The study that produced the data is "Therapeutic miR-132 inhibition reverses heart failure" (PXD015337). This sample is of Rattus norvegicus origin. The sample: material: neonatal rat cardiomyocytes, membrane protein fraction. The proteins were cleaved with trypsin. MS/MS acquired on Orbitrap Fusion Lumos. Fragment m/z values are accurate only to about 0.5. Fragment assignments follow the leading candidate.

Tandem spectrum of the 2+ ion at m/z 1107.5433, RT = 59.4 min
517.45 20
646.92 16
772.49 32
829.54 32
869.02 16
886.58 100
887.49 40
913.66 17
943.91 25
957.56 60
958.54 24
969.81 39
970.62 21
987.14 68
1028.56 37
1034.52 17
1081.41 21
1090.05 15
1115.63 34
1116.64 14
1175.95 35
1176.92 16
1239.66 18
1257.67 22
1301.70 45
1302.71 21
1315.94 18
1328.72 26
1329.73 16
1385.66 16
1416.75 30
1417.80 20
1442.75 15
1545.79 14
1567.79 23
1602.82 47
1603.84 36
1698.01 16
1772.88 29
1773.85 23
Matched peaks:
517.45 y(6)
772.49 y(9) +PSA
829.54 y(10) +G
886.58 y(11) +G
957.56 y(12) +A
1028.56 y(13) +A
1115.63 y(14) +S
1301.70 y(15) +W
1416.75 y(16) +D
1545.79 y(17) +E
1602.82 y(18) +G
1772.88 y(20) +GL
987.14 y(22)++ +SL
913.66 b(9)
1257.67 b(12) +WSA
1328.72 b(13) +A
1385.66 b(14) +G
1442.75 b(15) +G
1698.01 b(18) +PSA
1239.66 b(12)-H2O
887.49 y(11) isotope
958.54 y(12) isotope
1116.64 y(14) isotope
1302.71 y(15) isotope
1329.73 b(13) isotope
1417.80 y(16) isotope
1603.84 y(18) isotope
1773.85 y(20) isotope
Possible peptides: {"IQSLGLGEDWSAAGGPSAAGGGQK": "confident"}
Formula: C94H148N28O34; Calculated mass: 2213.0713 Da; Error: +0.3 ppm; Bond coverage: 13 of 23; Protein's organism: Rattus norvegicus; Measured neutral mass: 2213.072 Da